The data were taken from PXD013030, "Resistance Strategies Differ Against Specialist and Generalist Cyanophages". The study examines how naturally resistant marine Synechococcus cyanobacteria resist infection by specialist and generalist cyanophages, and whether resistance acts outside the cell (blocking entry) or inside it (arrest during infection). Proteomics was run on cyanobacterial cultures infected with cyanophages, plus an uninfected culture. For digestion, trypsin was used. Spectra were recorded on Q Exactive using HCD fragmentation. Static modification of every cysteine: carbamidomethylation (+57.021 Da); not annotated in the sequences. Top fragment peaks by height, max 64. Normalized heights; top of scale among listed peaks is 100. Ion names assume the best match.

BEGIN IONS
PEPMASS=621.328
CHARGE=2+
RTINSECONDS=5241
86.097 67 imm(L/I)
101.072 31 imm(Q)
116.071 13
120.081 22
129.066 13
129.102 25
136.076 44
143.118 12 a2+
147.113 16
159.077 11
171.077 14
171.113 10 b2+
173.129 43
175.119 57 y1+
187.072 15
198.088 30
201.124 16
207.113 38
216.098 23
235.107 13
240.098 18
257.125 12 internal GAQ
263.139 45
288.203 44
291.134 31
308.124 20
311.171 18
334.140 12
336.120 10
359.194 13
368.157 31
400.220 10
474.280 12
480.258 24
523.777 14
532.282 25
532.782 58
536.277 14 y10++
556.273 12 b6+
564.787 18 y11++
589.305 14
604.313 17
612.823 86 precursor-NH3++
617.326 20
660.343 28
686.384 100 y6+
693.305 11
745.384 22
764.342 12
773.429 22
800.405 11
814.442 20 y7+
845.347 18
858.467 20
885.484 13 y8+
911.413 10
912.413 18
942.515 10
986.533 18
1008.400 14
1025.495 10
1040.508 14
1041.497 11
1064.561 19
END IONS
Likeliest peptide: LGQ(+0.98)GAQPTDVVR (0.99)
Explained intensity: 30% | Bond coverage: 6 of 11 | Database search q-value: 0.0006 | Measured neutral mass: 1240.641 Da